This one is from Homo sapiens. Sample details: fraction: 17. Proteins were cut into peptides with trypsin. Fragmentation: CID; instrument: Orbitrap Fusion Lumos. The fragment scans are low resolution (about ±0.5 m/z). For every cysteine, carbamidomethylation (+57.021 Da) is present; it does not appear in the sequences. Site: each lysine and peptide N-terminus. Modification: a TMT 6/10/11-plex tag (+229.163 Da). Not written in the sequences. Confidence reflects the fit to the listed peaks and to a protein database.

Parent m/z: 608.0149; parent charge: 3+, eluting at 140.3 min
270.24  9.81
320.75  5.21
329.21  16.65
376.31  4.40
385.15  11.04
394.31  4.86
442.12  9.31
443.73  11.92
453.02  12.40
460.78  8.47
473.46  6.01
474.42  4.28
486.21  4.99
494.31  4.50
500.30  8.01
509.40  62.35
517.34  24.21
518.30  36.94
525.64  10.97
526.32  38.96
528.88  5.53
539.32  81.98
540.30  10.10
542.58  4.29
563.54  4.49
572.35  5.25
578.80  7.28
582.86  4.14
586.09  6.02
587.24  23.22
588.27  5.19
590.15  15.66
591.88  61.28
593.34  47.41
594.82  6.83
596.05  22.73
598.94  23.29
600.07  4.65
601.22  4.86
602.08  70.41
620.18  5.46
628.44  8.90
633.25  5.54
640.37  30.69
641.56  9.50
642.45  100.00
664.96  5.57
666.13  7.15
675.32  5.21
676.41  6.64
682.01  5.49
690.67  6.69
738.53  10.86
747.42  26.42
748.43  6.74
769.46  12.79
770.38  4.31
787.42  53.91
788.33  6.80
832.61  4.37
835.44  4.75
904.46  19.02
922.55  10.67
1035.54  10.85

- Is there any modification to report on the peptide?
  No modifications to list.

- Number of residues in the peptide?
  Length: 14 residues.

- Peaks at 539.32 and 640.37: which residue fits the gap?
  Gap: 101.05 | Match: threonine (T) | Residue mass: 101.05

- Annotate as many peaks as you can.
  329.21 → y3
539.32 → y5
270.24 → y5^2+
640.37 → y6
320.75 → y6^2+
787.42 → y7
394.31 → y7^2+
835.44 → b5
922.55 → b6
1035.54 → b7
518.30 → b7^2+
591.88 → b8^2+
642.45 → b9^2+
747.42 → b11^2+
769.46 → y7-18
904.46 → b6-18
509.40 → b7-18^2+
582.86 → b8-18^2+
682.01 → b10-18^2+
738.53 → b11-18^2+
602.08 → p-18^3+
540.30 → y5 M+1
641.56 → y6 M+1
788.33 → y7 M+1

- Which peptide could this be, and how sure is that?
    YEILSSIFTPIPGR (confidence 99%)

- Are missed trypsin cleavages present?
  No missed sites.